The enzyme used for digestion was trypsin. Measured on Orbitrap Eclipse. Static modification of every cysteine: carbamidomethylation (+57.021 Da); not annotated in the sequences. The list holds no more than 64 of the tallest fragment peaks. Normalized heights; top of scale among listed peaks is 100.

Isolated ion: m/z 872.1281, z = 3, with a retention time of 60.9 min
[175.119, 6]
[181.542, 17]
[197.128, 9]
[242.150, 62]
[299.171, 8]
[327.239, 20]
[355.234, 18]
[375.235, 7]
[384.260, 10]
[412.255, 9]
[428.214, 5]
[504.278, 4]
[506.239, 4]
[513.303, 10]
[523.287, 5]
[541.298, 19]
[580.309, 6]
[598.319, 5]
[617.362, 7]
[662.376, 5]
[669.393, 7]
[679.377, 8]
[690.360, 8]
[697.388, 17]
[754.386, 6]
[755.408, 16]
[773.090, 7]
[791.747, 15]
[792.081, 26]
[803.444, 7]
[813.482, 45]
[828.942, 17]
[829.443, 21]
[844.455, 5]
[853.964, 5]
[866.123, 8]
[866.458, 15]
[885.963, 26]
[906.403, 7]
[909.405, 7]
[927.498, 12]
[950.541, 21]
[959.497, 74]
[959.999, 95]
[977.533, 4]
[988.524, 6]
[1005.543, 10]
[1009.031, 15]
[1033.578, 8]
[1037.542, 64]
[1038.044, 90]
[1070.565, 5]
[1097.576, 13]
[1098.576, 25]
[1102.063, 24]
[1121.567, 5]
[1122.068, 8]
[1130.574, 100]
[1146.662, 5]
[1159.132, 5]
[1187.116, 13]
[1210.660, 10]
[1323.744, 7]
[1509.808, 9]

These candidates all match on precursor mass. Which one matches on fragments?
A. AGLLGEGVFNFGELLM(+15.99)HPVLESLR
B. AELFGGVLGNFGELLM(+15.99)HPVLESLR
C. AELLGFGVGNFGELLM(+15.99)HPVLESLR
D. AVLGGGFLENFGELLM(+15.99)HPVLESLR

Candidate A. Matches among the b and y ions: 27 for A, 15 for B, 15 for C and 15 for D.

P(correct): 99%
Matched peaks: 175.119 y1; 197.128 int PV; 242.150 b3; 327.239 a4; 355.234 b4; 375.235 y3; 384.260 a5; 412.255 b5; 504.278 y4; 513.303 a6; 523.287 b6-H2O; 541.298 b6; 580.309 b7-H2O; 598.319 b7; 617.362 y5; 662.376 y11 2+; 669.393 a8; 679.377 b8-H2O; 697.388 b8; 755.408 y13 2+; 791.747 y21 3+; 792.081 y21 3+ isotope; 813.482 y7; 828.942 y14 2+; 829.443 y22 3+; 844.455 b9; 853.964 y15-CH4SO 2+; 866.123 p-H2O 3+; 866.458 p-NH3 3+; 885.963 y15 2+; 927.498 y16-CH4SO 2+; 950.541 y8; 959.497 y16 2+; 959.999 y16 2+ isotope; 1005.543 y18-CH4SO 2+; 1009.031 y17 2+; 1033.578 y9-CH4SO; 1037.542 y18 2+; 1038.044 y18 2+ isotope; 1097.576 y9; 1098.576 y20-CH4SO 2+; 1102.063 y19 2+; 1121.567 y20-H2O 2+; 1122.068 y20-NH3 2+; 1130.574 y20 2+; 1146.662 y10-CH4SO; 1187.116 y21 2+; 1210.660 y10; 1323.744 y11; 1509.808 y13